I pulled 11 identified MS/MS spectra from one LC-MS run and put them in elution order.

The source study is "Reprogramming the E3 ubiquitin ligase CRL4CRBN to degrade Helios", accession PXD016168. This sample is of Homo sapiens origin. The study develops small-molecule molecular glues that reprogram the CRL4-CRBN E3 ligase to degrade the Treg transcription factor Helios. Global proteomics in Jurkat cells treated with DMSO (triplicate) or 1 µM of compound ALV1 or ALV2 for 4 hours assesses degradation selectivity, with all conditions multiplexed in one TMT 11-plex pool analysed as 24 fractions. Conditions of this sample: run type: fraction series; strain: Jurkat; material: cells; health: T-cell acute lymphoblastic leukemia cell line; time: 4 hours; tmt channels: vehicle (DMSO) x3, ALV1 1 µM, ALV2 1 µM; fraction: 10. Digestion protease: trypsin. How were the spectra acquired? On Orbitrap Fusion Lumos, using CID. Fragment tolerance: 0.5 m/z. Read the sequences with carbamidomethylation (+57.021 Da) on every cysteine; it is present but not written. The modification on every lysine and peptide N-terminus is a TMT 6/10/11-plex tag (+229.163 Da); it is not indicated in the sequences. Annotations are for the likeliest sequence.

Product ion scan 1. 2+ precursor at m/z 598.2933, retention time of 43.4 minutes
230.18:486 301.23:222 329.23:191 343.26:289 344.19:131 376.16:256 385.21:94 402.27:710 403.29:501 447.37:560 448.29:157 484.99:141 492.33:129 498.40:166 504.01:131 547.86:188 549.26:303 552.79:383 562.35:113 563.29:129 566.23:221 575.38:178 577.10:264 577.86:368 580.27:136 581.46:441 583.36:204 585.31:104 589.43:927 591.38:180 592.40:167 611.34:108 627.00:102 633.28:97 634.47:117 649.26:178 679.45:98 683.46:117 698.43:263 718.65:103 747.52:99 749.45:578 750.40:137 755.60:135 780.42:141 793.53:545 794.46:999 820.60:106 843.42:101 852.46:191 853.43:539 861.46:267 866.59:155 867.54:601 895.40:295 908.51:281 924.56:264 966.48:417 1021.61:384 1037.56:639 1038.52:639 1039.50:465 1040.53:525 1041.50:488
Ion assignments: 498.40 [y3+], 585.31 [y4+], 895.40 [y6+], 301.23 [b1+], 611.34 [b3+], 698.43 [b4+], 861.46 [b5+], 1021.61 [b6+], 843.42 [b5-H2O+], 583.36 [a3+], 589.43 [prec-H2O++]
Proposed sequence: AFYSYCR, probable
PTMs: only the fixed ones
Precursor error: +2.2 ppm
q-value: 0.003
Measured neutral mass: 1194.572 Da

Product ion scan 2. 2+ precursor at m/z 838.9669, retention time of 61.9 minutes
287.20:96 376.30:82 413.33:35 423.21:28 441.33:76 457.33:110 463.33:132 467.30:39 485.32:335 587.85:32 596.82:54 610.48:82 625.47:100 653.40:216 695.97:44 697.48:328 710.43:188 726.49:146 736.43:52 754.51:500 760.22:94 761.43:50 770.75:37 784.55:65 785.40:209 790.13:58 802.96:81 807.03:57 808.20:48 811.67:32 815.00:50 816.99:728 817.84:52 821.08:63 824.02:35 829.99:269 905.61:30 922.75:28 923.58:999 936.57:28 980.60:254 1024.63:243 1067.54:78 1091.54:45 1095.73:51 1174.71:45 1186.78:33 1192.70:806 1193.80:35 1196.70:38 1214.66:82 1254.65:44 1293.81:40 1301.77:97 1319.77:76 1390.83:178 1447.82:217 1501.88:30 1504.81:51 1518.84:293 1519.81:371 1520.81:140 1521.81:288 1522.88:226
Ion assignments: 376.30 [y1+], 463.33 [y2+], 610.48 [y3+], 697.48 [y4+], 923.58 [y6+], 1024.63 [y7+], 1095.73 [y8+], 1192.70 [y9+], 596.82 [y9++], 1293.81 [y10+], 1390.83 [y11+], 695.97 [y11++], 287.20 [b1+], 485.32 [b3+], 653.40 [b5+], 754.51 [b6+], 980.60 [b8+], 1067.54 [b9+], 1214.66 [b10+], 1301.77 [b11+], 905.61 [y6-H2O+], 1174.71 [y9-H2O+], 587.85 [y9-H2O++], 467.30 [b3-H2O+], 736.43 [b6-H2O+], 1196.70 [b10-H2O+], 457.33 [a3+], 625.47 [a5+], 726.49 [a6+], 1186.78 [a10+], 829.99 [prec-H2O++], 1193.80 [y9+ iso1]
Proposed sequence: GPTPATPESFSK, secure
PTMs: only the fixed ones
Precursor error: +0.3 ppm
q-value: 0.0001
Measured neutral mass: 1675.919 Da

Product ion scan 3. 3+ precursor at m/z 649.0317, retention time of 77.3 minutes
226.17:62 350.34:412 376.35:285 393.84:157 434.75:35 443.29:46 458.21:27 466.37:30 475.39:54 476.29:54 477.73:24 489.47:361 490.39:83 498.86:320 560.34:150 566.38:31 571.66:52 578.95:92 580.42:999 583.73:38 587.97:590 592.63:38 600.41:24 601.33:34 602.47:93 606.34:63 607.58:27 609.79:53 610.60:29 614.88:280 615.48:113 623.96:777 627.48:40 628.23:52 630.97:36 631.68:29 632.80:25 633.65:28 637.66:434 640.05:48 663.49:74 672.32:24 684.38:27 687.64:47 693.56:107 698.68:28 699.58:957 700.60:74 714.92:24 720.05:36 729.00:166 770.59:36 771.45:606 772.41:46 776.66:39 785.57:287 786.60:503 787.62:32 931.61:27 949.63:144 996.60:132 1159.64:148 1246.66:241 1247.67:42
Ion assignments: 376.35 [y1+], 489.47 [y2+], 602.47 [y3+], 699.58 [y4+], 350.34 [y4++], 786.60 [y5+], 393.84 [y5++], 949.63 [y6+], 475.39 [y6++], 587.97 [y8++], 693.56 [y10++], 560.34 [b3+], 771.45 [b5+], 434.75 [b6++], 996.60 [b7+], 498.86 [b7++], 1159.64 [b8+], 580.42 [b8++], 1246.66 [b9+], 623.96 [b9++], 672.32 [b10++], 729.00 [b11++], 785.57 [b12++], 931.61 [y6-H2O+], 466.37 [y6-H2O++], 578.95 [y8-H2O++], 614.88 [b9-H2O++], 663.49 [b10-H2O++], 720.05 [b11-H2O++], 490.39 [y2+ iso1], 700.60 [y4+ iso1], 772.41 [b5+ iso1], 787.62 [y5+ iso1], 1247.67 [b9+ iso1]
Proposed sequence: SQDPNPQYSPIIK, secure
PTMs: only the fixed ones
Precursor error: +0.5 ppm
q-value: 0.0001
Measured neutral mass: 1944.073 Da

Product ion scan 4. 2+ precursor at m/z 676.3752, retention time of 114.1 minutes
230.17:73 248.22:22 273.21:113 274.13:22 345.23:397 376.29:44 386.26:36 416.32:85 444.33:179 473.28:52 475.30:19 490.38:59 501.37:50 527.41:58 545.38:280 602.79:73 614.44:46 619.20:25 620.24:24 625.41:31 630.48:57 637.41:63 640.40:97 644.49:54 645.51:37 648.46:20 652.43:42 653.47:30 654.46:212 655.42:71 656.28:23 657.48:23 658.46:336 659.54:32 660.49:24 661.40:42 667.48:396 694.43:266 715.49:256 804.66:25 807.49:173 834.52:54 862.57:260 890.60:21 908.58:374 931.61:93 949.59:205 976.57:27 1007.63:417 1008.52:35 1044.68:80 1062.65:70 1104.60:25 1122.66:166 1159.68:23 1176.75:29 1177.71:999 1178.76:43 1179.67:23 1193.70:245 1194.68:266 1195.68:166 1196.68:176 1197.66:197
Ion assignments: 490.38 [y4+], 637.41 [y5+], 694.43 [y6+], 807.49 [y7+], 908.58 [y8+], 1007.63 [y9+], 345.23 [b1+], 444.33 [b2+], 545.38 [b3+], 658.46 [b4+], 715.49 [b5+], 862.57 [b6+], 949.59 [b7+], 1062.65 [b8+], 1177.71 [b9+], 273.21 [y2-NH3+], 386.26 [y3-NH3+], 473.28 [y4-NH3+], 890.60 [y8-H2O+], 527.41 [b3-H2O+], 640.40 [b4-H2O+], 931.61 [b7-H2O+], 1044.68 [b8-H2O+], 1159.68 [b9-H2O+], 416.32 [a2+], 630.48 [a4+], 834.52 [a6+], 667.48 [prec-H2O++], 659.54 [b4+ iso1], 1008.52 [y9+ iso1], 1178.76 [b9+ iso1]
Proposed sequence: DVTIGFSLDR, secure
PTMs: only the fixed ones
Precursor error: +0.9 ppm
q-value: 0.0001
Measured neutral mass: 1350.736 Da

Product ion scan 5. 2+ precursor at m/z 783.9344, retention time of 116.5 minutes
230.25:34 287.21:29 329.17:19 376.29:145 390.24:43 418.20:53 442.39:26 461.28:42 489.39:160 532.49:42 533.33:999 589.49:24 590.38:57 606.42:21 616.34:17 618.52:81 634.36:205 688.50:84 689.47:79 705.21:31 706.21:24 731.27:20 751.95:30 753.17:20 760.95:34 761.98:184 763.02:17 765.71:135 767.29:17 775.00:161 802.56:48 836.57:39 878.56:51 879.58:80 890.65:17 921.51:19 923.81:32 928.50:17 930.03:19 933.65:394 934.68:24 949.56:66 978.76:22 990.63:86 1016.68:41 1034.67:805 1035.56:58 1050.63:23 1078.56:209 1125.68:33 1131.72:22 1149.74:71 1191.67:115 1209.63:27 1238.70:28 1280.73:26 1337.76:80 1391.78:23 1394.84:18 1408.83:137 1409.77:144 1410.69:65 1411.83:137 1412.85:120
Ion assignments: 376.29 [y1+], 489.39 [y2+], 618.52 [y3+], 765.71 [y4+], 836.57 [y5+], 933.65 [y6+], 1034.67 [y7+], 1149.74 [y8+], 1280.73 [y9+], 287.21 [b1+], 418.20 [b2+], 533.33 [b3+], 634.36 [b4+], 802.56 [b6+], 949.56 [b7+], 1078.56 [b8+], 1191.67 [b9+], 1016.68 [y7-H2O+], 1131.72 [y8-H2O+], 616.34 [b4-H2O+], 390.24 [a2+], 606.42 [a4+], 1050.63 [a8+], 775.00 [prec-H2O++], 934.68 [y6+ iso1], 1035.56 [y7+ iso1]
Proposed sequence: GMDTPAFELK, secure
PTMs: only the fixed ones
Precursor error: +0.9 ppm
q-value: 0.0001
Measured neutral mass: 1565.854 Da

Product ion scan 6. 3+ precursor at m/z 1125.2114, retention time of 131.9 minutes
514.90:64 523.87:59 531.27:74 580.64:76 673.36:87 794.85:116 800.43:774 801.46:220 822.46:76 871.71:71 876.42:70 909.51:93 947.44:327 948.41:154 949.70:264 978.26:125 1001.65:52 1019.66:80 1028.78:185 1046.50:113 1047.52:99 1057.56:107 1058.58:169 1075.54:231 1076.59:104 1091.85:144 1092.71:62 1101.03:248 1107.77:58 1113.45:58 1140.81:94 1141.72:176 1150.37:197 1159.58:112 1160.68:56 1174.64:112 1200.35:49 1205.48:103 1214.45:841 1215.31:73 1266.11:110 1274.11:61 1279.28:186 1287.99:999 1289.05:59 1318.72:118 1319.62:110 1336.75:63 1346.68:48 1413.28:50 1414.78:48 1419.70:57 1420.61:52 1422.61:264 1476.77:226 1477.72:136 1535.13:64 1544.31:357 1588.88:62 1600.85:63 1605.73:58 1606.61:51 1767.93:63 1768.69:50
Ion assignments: 531.27 [y4+], 800.43 [y7+], 947.44 [y8+], 1075.54 [y9+], 1174.64 [y10+], 1318.72 [y12+], 1419.70 [y13+], 1476.77 [y14+], 1767.93 [y16+], 822.46 [b6+], 909.51 [b7+], 1046.50 [b8+], 523.87 [b8++], 1159.58 [b9+], 673.36 [b11++], 949.70 [b16++], 978.26 [b17++], 1028.78 [b18++], 1150.37 [b21++], 1214.45 [b22++], 1287.99 [b23++], 1422.61 [b26++], 1058.58 [y9-NH3+], 1414.78 [b12-H2O+], 1588.88 [b14-H2O+], 1019.66 [b18-H2O++], 1413.28 [b26-H2O++], 801.46 [y7+ iso1], 948.41 [y8+ iso1], 1076.59 [y9+ iso1], 1160.68 [b9+ iso1], 1319.62 [y12+ iso1], 1420.61 [y13+ iso1], 1477.72 [y14+ iso1]
Proposed sequence: TFSGSLSHLGESSSYQGTGSVQFPGDQDLR, probable
PTMs: only the fixed ones
Precursor error: +1.8 ppm
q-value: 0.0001
Measured neutral mass: 3372.612 Da

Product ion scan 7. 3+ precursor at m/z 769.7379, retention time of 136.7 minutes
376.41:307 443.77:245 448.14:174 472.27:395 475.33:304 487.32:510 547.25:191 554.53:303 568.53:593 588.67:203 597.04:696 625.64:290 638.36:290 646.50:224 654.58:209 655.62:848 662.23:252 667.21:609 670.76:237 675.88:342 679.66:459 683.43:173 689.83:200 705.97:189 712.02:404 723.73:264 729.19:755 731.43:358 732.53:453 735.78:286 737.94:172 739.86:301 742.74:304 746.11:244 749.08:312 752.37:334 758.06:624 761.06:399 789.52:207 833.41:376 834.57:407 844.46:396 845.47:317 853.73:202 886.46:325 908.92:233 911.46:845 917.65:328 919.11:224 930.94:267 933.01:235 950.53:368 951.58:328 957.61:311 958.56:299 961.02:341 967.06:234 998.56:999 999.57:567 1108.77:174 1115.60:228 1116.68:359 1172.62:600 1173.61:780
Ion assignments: 487.32 [y5+], 731.43 [y7+], 844.46 [y8+], 957.61 [y9+], 1115.60 [y11+], 1172.62 [y12+], 472.27 [b2+], 683.43 [b4+], 998.56 [b7+], 568.53 [b8++], 597.04 [b9++], 625.64 [b10++], 675.88 [b11++], 732.53 [b12++], 853.73 [b14++], 646.50 [y13-H2O++], 655.62 [y13++ or y19+++], 999.57 [b7+ iso1]
Proposed sequence: LEPNSPMHGGTLLEDVVGGR, secure
PTMs: only the fixed ones
Precursor error: +1.2 ppm
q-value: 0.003
Measured neutral mass: 2306.192 Da

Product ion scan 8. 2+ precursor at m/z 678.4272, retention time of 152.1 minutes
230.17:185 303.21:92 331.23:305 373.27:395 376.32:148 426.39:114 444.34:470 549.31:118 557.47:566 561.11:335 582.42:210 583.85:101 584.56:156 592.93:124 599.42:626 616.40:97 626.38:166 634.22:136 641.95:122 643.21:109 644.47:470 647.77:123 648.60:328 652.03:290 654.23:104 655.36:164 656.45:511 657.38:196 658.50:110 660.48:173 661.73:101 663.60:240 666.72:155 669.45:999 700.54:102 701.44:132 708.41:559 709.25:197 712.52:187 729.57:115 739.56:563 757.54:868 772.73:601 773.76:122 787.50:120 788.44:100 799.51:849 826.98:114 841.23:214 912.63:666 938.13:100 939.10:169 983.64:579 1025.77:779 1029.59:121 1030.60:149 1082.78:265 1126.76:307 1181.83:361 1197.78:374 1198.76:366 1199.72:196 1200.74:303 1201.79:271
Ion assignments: 373.27 [y3+], 599.42 [y5+], 712.52 [y6+], 799.51 [y7+], 912.63 [y8+], 1025.77 [y9+], 331.23 [b1+], 444.34 [b2+], 557.47 [b3+], 644.47 [b4+], 757.54 [b5+], 983.64 [b7+], 1082.78 [b8+], 1181.83 [b9+], 426.39 [b2-H2O+], 626.38 [b4-H2O+], 739.56 [b5-H2O+], 303.21 [a1+], 616.40 [a4+], 729.57 [a5+], 669.45 [prec-H2O++]
Proposed sequence: TLLSIPEVVR, secure
PTMs: only the fixed ones
Precursor error: +0.9 ppm
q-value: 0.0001
Measured neutral mass: 1354.840 Da

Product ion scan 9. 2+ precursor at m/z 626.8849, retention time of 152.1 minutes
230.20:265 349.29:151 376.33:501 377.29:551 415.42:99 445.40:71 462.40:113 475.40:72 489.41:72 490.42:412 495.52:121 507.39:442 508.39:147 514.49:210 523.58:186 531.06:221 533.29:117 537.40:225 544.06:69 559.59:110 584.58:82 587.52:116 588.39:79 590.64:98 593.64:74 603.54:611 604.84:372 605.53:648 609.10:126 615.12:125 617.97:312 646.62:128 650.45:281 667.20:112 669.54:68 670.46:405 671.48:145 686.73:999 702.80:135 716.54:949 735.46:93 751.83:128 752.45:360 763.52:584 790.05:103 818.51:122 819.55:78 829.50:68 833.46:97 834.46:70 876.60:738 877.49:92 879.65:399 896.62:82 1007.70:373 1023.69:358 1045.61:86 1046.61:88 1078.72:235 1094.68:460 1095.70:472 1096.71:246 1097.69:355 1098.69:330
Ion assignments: 537.40 [y4+], 650.45 [y5+], 763.52 [y6+], 876.60 [y7+], 377.29 [b1+], 490.42 [b2+], 603.54 [b3+], 716.54 [b4+], 879.65 [b5+], 1007.70 [b6+], 1078.72 [b7+], 349.29 [a1+], 462.40 [a2+], 617.97 [prec-H2O++], 877.49 [y7+ iso1]
Proposed sequence: FILLYQAR, secure
PTMs: only the fixed ones
Precursor error: +0.8 ppm
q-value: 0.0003
Measured neutral mass: 1251.755 Da

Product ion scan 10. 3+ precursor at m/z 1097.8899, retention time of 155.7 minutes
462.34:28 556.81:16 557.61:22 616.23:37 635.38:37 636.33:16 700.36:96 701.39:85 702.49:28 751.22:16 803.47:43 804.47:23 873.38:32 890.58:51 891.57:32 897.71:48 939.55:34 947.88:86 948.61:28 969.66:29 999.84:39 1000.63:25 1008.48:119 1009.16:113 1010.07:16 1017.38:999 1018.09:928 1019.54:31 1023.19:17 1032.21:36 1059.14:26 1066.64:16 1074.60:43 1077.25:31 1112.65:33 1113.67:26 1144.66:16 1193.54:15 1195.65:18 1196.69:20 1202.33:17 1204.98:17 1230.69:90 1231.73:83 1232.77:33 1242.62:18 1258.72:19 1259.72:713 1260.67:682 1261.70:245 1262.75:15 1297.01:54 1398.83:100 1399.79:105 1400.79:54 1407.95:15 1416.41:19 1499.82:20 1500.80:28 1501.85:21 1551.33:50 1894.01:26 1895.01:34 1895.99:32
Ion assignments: 462.34 [y4+], 890.58 [y8+], 1230.69 [y11+], 1398.83 [y13+], 700.36 [y13++], 1499.82 [y14+], 1017.38 [y19++], 1112.65 [b8+], 1259.72 [b9+], 1894.01 [b15+], 947.88 [b15++], 1500.80 [b26-H2O++], 1008.48 [y19-NH3++ or y19-H2O++], 891.57 [y8+ iso1], 1113.67 [b8+ iso1], 1260.67 [b9+ iso1], 1399.79 [y13+ iso1], 1895.01 [b15+ iso1]
Proposed sequence: ENLDPSNLM[Oxidation]PPPNQTPAPDQPFALSTVR, probable
PTMs: oxidation on M9
Precursor error: +1.0 ppm
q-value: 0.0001
Measured neutral mass: 3290.648 Da

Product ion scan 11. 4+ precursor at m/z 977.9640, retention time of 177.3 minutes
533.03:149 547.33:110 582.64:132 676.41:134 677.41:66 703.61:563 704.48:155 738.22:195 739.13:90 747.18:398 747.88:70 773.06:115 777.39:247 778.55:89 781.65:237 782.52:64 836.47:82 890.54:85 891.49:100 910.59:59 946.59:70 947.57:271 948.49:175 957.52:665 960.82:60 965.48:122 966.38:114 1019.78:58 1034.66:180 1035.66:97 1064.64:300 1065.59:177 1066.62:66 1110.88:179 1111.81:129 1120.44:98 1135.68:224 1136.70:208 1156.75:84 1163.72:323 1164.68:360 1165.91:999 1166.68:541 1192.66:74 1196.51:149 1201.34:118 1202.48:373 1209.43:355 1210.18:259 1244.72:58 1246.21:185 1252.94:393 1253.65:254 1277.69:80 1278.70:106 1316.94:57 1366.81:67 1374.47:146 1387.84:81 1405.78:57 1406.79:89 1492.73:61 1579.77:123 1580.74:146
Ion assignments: 547.33 [y4+], 676.41 [y5+], 777.39 [y6+], 890.54 [y7+], 947.57 [y8+], 1034.66 [y9+], 1135.68 [y10+], 1165.91 [y21++], 1209.43 [y22++], 1252.94 [y23++], 1316.94 [y24++], 965.48 [b6+], 1064.64 [b7+], 533.03 [b7++], 1163.72 [b8+], 1277.69 [b9+], 1405.78 [b10+], 1492.73 [b11+], 747.18 [b11++], 1579.77 [b12+], 1019.78 [b16++], 1201.34 [b19++], 1156.75 [y21-H2O++], 703.61 [b10++ or b4-H2O+], 836.47 [b5+ or y15++], 1387.84 [b23++ or b10-H2O+], 677.41 [y5+ iso1], 778.55 [y6+ iso1], 948.49 [y8+ iso1], 1035.66 [y9+ iso1], 1065.59 [b7+ iso1], 1580.74 [b12+ iso1]
Proposed sequence: QLSYDEVVNQSSPSNCTVYCGGVTSGLTEQLMR, probable
PTMs: only the fixed ones
Precursor error: +1.0 ppm
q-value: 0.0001
Measured neutral mass: 3907.827 Da